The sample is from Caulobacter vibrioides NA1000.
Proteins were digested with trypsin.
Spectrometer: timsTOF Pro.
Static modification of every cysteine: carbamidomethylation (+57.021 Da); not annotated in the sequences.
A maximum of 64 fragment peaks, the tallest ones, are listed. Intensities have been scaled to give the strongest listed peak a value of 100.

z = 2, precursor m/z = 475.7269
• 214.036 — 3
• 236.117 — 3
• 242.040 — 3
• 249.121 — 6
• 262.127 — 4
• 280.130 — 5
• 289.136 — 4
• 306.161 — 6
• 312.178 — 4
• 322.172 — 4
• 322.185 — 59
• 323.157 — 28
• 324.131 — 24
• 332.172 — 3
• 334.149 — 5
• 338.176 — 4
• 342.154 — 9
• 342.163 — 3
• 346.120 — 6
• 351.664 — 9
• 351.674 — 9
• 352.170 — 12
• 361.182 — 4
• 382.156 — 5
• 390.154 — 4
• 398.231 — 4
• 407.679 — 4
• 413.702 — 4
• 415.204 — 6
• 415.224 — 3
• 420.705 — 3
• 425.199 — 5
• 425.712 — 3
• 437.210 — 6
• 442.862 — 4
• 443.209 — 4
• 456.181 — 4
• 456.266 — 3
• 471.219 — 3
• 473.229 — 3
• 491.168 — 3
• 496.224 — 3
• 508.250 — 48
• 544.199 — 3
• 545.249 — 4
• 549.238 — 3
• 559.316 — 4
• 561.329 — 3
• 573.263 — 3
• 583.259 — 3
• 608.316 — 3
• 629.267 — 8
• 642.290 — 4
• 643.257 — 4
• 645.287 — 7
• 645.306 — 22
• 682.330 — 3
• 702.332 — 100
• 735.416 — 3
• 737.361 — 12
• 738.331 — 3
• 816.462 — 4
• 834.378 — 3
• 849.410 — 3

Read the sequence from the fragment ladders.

From precursor m/z 475.7269 and charge 2+, the neutral mass comes to 949.439 Da.

Beginning at water plus a proton (19.018), read the y ions from the C-terminus:
y2 322.185: +303.167 = a gap that may be F + R (this step gives no order)
y3 437.210: +115.025 = D
y4 508.250: +71.040 = A
y5 645.306: +137.056 = H
y6 702.332: +57.026 = G
y7 849.410: +147.078 = F
Whole peptide (MH+) minus the last y ion: 101.04 = T

The b ladder begins at 1.007 (a proton) and is read from the N-terminus:
b2 249.121: +248.114 = a gap that may be F + T (this step gives no order)
b4 443.209: +194.088 = a gap that may be G + H, or P + P (this step gives no order)
b6 629.267: +186.058 = a gap that may be A + D, or E + G (this step gives no order)
MH+ minus water minus the last b ion: 303.17 = a gap that may be F + R (this step gives no order)

Sequence with mass gaps: TFGHAD{303.167}.

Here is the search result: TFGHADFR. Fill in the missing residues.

FR accounts for the 303.167 gap (calc. 303.170).
The peptide's calculated mass is 949.441 Da.

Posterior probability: 0.99
Ion assignments: [(702.332, "y6"), (322.185, "y2"), (508.250, "y4"), (323.157, "y5 2+"), (324.131, "int. HAD"), (645.306, "y5"), (342.154, "int. FGH"), (351.674, "y6 2+"), (629.267, "b6"), (415.204, "a4"), (437.210, "y3"), (249.121, "b2"), (425.199, "y7 2+"), (443.209, "b4"), (849.410, "y7"), (496.224, "b5-H2O")]